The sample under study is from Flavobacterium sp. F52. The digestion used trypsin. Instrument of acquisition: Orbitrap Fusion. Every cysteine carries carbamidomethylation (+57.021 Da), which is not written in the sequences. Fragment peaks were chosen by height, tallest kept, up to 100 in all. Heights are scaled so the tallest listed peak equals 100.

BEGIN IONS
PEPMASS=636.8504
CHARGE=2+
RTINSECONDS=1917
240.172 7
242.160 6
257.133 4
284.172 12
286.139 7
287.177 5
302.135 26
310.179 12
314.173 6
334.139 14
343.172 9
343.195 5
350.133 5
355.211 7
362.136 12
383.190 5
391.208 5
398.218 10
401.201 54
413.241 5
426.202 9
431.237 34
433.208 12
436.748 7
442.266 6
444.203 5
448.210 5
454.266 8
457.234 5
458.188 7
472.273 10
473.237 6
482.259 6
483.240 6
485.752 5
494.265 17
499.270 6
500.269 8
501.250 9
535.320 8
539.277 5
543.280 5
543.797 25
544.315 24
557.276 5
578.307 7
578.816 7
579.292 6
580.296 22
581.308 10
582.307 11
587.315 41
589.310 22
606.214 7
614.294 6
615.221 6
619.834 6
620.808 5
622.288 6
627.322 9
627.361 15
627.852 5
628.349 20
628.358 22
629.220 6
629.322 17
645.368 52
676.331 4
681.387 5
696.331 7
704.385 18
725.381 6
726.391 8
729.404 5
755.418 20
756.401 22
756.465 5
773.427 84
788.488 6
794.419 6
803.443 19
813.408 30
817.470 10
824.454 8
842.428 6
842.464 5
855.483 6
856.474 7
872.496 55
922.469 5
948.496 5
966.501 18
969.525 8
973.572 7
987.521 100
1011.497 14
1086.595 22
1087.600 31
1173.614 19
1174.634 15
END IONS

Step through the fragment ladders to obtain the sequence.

The uncharged mass of the precursor at m/z 636.8504 (2+) is 1271.686 Da.

From a start of water plus a proton (19.018), the y ions read from the C-terminal end:
y2 284.172: +265.154 = possibly H + K (order not shown)
y3 431.237: +147.065 = F
y4 544.315: +113.078 = L/I
y5 645.368: +101.053 = T
y6 773.427: +128.059 = Q
y7 872.496: +99.069 = V
y8 987.521: +115.025 = D
y9 1086.595: +99.074 = V
y10 1173.614: +87.019 = S
Spacing between the final y ion and MH+: 99.08 = V

b fragments, read from the N-terminus, starting with one proton (1.007):
b 401.201: +400.194 = a gap, left open
b 500.269: +99.068 = V
b 842.464: +342.195 = possibly R + W (order not shown)
Interval from the last b ion to the full peptide (MH+ less H2O): 412.22 = a gap, left open

Putting the steps together: VSVDVQTLF<265.154>. This is not a full sequence. L = Leu or Ile.

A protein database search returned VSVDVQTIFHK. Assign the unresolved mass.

- HK: calculated 265.154, observed 265.154
Whole peptide: calculated 1271.687 Da, measured 1271.686.

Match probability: 99%
Marked peaks: 284.172 (y2) | 302.135 (SVD internal) | 343.195 (QTI internal) | 383.190 (b4-H2O) | 398.218 (IFH internal) | 401.201 (b4) | 431.237 (y3) | 436.748 (y7 2+) | 442.266 (VQTI internal) | 472.273 (a5) | 482.259 (b5-H2O) | 485.752 (y8-NH3 2+) | 494.265 (y8 2+) | 500.269 (b5) | 543.797 (y9 2+) | 544.315 (y4) | 578.307 (y10-H2O 2+) | 587.315 (y10 2+) | 627.361 (y5-H2O) | 645.368 (y5) | 755.418 (y6-H2O) | 756.401 (y6-NH3) | 773.427 (y6) | 824.454 (b8-H2O) | 842.464 (b8) | 872.496 (y7) | 987.521 (y8) | 1086.595 (y9) | 1173.614 (y10)